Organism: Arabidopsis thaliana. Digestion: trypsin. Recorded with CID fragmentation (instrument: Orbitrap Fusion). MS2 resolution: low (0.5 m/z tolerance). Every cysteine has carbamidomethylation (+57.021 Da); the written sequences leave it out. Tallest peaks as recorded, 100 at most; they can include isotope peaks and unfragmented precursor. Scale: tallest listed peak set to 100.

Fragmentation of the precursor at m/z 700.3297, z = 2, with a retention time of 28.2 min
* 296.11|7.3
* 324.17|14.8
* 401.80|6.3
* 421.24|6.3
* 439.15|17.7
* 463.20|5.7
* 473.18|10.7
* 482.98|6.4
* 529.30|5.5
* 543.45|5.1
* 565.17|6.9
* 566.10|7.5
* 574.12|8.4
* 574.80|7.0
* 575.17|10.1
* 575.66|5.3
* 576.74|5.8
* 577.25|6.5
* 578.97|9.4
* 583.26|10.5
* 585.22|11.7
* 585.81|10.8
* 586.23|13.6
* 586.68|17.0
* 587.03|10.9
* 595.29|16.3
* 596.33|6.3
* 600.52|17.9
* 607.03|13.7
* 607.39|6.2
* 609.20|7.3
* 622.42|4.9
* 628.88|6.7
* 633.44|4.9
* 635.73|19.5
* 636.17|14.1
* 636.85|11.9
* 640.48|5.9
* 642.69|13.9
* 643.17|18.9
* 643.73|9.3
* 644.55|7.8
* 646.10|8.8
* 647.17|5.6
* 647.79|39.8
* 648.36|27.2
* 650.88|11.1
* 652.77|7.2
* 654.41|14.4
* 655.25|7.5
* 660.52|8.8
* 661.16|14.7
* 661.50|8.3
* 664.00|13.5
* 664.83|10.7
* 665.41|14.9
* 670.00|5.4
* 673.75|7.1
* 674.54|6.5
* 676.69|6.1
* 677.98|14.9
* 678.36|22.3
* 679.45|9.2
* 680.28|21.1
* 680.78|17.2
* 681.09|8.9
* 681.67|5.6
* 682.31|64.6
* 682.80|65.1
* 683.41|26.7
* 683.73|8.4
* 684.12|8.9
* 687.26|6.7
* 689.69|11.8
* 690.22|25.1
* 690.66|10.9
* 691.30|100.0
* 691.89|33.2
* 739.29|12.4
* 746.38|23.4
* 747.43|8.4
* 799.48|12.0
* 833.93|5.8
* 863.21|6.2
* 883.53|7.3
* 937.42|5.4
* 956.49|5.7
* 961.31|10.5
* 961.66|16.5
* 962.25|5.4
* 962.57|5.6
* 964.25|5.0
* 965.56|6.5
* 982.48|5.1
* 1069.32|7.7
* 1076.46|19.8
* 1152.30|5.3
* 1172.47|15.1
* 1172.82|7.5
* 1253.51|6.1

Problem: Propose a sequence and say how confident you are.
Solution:
  [+42.0106]-SGHDSKYFSTTK (confidence 99%)

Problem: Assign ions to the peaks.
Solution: 583.26 is y5, 746.38 is y6, 1076.46 is y9, 607.39 is y10++, 324.17 is b3, 439.15 is b4, 654.41 is b6, 1253.51 is b11, 421.24 is b4-H2O, 296.11 is a3, 691.30 is precursor-H2O++, 655.25 is b6 13C, 747.43 is y6 13C

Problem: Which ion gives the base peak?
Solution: For m/z 691.30, the assignment is precursor-H2O++: the whole peptide after loss of water.

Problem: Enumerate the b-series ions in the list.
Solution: b3, b4, b6 and b11.

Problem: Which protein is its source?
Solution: Beta-adaptin-like protein B (BETAB-AD, Q9SUS3), residues 2 to 13 (shared; other genes: 4).

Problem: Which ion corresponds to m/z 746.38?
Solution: m/z 746.38: y6, the last 6 residues (YFSTTK), charge 1+.